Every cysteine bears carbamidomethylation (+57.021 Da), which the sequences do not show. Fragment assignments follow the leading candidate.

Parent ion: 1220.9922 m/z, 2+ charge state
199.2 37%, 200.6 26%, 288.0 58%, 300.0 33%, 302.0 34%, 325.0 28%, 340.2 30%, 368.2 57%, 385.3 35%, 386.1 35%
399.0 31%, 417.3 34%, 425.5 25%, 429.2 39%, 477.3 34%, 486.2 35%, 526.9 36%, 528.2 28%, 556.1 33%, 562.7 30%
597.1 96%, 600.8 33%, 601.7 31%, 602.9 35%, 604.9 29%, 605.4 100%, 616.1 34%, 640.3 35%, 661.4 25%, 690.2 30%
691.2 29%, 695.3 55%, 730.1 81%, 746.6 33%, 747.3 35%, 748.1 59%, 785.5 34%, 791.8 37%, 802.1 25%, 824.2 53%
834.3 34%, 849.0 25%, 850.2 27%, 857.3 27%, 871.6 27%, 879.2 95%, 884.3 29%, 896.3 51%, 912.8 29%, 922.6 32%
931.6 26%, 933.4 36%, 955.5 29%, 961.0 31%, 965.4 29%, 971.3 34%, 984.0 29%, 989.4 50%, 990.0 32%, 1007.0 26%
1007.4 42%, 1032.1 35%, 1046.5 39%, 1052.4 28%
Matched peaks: y5+ 605.4 | y8+ +SSA 850.2 | y9+ +D 965.4 | y10+ +S 1052.4 | y18++ 955.5 | b3+ +DDG 288.0 | b4+ +E 417.3 | b7+ +DSE 748.1 | b8+ +M 879.2 | b9+ +Q 1007.4 | y3-H2O+ 385.3 | b4-H2O+ 399.0 | b9-H2O+ 989.4
Possible sequences:
1. DDGEDSEMQVDAPSDSSAMAQQK - very likely
Chemical formula: C94H149N27O45S2; Calculated monoisotopic mass: 2439.9642 Da; Precursor error: +2.3 ppm; Matched intensity: 25%; Cleavages seen: 10 of 22; Organism: Mus musculus

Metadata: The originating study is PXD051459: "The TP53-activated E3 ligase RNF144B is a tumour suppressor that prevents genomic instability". The sample comes from Mus musculus. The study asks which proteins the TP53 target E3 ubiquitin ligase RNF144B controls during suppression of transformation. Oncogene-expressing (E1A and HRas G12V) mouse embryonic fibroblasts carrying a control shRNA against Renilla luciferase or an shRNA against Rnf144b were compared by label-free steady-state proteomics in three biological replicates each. Conditions of this sample: material: oncogene-expressing (E1A, HRas G12V) mouse embryonic fibroblasts; genotype: Rnf144b knockdown (shRNA); medium: DMEM with 10% FBS. For digestion, trypsin was used. Instrument used: Orbitrap Eclipse. Fragmentation used: HCD. Low-resolution MS/MS; allow 0.5 m/z on fragment masses.